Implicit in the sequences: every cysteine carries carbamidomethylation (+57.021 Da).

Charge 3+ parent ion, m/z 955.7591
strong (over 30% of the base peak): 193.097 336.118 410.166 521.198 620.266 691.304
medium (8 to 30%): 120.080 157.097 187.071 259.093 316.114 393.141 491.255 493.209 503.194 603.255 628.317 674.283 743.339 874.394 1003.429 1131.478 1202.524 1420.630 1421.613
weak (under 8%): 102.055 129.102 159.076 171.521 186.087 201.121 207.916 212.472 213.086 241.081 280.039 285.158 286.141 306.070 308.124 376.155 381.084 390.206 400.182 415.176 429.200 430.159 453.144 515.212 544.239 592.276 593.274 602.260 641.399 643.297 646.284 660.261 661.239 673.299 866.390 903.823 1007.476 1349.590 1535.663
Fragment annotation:
102.06	imm. E
120.08	imm. F
129.10	a2
157.10	b2
286.14	b3
316.11	int GEE
376.16	int M[Oxidation]LD
390.21	y3
415.18	b4
429.20	int GEEL
430.16	int DEQG
491.26	y4
493.21	y8-H2O 2+
628.32	y5
643.30	b6
743.34	y6
874.39	y7
1003.43	y8
1131.48	y9
1202.52	y10
1349.59	y11
1420.63	y12
1535.66	y13
Likeliest peptide: VGEELDEQGIM[Oxidation]LDAFAQEMDHTQSR (confidence 99%)
Mods: oxidation on M11
Precursor error: -1.3 ppm
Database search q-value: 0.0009
Order not fixed by the main ion series: V1-G2, L5-D6, E7-L12, Q23-R25

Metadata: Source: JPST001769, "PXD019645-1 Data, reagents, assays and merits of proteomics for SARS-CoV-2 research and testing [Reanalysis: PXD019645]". Peptides were produced with trypsin as the protease. Mass spectrometer used: Orbitrap Fusion Lumos.